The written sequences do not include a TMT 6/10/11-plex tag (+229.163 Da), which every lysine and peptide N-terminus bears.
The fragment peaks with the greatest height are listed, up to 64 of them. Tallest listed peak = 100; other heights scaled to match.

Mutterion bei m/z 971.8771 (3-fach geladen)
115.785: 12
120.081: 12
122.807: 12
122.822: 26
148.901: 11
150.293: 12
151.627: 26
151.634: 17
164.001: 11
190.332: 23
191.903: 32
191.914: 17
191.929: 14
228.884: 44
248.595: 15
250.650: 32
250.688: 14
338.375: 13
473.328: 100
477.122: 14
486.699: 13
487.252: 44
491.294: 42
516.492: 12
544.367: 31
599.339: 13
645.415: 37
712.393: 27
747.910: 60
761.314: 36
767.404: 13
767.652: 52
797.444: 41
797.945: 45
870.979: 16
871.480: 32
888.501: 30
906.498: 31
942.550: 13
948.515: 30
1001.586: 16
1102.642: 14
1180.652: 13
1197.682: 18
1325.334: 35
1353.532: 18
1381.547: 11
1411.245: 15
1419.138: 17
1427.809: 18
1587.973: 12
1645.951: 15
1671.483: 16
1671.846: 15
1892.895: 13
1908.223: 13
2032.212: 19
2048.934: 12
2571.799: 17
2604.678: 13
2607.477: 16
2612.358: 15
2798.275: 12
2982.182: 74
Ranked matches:
1) RLLDTNPASPEAVFATIDQTAPK (0.99)
Modified residues: only the fixed ones
Chemical formula: C124[13C]8H215N31[15N]2O40
Calculated monoisotopic mass: 2912.6013 Da
Mass error: +2.8 ppm
Share of listed intensity explained: 38%
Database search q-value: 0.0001
Order taken from the database: R1-N6, P7-S9, P10-E11, D18-Q19, P22-K23
Peak identities:
120.081	immonium F
473.328	y2
544.367	y3
599.339	b9^2
645.415	y4
712.393	b11^2
747.910	b12^2
797.444	b13^2
797.945	b13^2+i
870.979	b14^2
871.480	y6-NH3
888.501	y6
906.498	b15^2
942.550	b6
948.515	b16-NH3^2
1001.586	y7
1102.642	y8
1180.652	b9-NH3
1197.682	b9

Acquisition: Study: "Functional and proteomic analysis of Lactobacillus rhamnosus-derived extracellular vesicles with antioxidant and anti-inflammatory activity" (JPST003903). Source organism: Lacticaseibacillus rhamnosus. Proteins were digested with trypsin. The method of fragmentation was HCD.